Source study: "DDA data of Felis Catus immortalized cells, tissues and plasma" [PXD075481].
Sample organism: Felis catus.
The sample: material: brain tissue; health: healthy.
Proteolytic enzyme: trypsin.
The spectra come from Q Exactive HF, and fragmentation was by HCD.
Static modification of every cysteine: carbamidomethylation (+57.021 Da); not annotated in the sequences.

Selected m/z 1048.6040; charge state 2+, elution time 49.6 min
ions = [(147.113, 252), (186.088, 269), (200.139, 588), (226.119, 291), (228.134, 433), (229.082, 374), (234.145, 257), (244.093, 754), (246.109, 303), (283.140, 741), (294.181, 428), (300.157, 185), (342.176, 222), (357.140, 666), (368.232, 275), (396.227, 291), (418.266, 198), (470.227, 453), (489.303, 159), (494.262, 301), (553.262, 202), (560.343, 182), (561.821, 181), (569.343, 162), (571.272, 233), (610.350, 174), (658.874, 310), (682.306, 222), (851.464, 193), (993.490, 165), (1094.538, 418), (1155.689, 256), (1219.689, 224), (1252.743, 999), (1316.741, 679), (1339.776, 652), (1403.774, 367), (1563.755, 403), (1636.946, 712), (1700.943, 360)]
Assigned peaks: {"y5+": 569.343, "y10++": 561.821, "y11+ +P": 1219.689, "y11++": 610.350, "y12+ +P": 1316.741, "y12++": 658.874, "y13+ +S": 1403.774, "y16+ +PTV": 1700.943, "b3+ +GPQ": 283.140, "b4+ +L": 396.227, "y11-CH4SO+": 1155.689, "y12-CH4SO+": 1252.743, "y13-CH4SO+": 1339.776, "y16-CH4SO+": 1636.946, "a4+": 368.232, "internal-PPV": 294.181}
Sequences that fit:
1. GPQLPTVSPPPPVM(ox)IPTVPR [0.90]
Precursor mass error: +20.7 ppm
Intensity explained: 47%
Backbone bonds with an ion: 7 of 19
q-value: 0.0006
Organism: Felis catus
Order not fixed by the main ion series: G1-Q3, P5-V7, P11-I15, P16-R20
Likely co-fragmented peptide: NINADEAAAM(ox)GAVYQAAALSK, charge 2, m/z 1048.02; its peaks: y1+ 147.113, b2+ 228.134, y2+ 234.145, b3+ 342.176, y4+ 418.266, y5+ 489.303, y6+ 560.343, y8+ 851.464